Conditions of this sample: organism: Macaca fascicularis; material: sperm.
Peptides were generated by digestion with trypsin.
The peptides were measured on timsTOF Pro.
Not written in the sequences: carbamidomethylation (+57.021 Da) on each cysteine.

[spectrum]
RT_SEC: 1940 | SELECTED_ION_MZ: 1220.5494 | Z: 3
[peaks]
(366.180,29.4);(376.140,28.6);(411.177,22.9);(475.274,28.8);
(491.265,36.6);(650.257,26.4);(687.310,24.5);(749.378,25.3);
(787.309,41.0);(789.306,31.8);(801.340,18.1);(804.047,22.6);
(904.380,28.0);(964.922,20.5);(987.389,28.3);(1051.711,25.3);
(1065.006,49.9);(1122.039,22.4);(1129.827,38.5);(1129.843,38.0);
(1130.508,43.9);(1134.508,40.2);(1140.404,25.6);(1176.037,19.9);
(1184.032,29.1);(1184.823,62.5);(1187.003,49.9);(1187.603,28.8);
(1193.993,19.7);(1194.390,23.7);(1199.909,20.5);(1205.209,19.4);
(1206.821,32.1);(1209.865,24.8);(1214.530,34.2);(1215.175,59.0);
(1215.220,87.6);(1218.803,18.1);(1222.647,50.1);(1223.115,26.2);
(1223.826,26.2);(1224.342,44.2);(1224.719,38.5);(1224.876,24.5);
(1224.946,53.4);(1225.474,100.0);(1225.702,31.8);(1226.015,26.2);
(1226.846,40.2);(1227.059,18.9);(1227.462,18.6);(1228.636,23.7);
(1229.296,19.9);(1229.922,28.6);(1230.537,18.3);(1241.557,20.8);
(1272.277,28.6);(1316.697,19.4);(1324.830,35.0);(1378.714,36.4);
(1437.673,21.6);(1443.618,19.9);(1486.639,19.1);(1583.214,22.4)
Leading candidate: CIHSSAMPQNYQDSLGHEVIVNNQCSTNSLQK [0.60]
Peaks accounted for:
  411.177 b_3
  475.274 y_4
  787.309 b_7
  801.340 b_14-H2O(2+)
  1122.039 y_20(2+)
  1134.508 b_20(2+)
  1184.032 b_21(2+)
  1214.530 p-H2O(3+)